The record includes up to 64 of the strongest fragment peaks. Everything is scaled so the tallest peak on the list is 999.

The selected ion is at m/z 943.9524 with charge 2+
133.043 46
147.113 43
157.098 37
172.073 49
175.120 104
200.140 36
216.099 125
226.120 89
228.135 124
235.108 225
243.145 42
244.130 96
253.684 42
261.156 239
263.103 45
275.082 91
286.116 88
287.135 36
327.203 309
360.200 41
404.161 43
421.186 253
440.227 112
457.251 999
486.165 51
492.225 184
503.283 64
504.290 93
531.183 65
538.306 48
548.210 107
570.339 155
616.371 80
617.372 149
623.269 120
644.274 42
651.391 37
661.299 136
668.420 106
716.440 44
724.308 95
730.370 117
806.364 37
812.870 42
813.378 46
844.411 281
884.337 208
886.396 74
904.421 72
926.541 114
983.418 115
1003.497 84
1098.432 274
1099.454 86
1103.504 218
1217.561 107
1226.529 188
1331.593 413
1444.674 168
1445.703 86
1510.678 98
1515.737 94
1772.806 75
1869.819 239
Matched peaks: 133.043 is Imm-C(cam), 157.098 is b2, 175.120 is y1, 226.120 is b3-H2O, 244.130 is b3, 287.135 is int. SQA, 360.200 is y3, 440.227 is y4-NH3, 457.251 is y4, 538.306 is b6-H2O, 570.339 is y5, 730.370 is y6, 844.411 is y7, 1103.504 is y9, 1217.561 is y10, 1331.593 is y11, 1444.674 is y12, 1510.678 is b14-NH3, 1515.737 is y13
Assignment: GVSQALNNC(+57.02)VNC(+57.02)LPGQR (near certain, 99%)
Elemental formula: C75H127N27O26S2 | Error: +0.8 ppm | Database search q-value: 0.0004 | Protein: Talin (NEMVEDRAFT_v1g159935, A7RL15) | Protein's organism: Nematostella vectensis | Measured neutral mass: 1885.890 Da | Order taken from the database: G1-V2, C9-V10, G15-Q16

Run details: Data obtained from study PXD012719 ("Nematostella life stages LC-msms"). Sample from Nematostella vectensis. Digestion was done with trypsin. Instrument = Q Exactive. Fragment peaks have been charge-reduced to 1+ wherever their charge could be determined.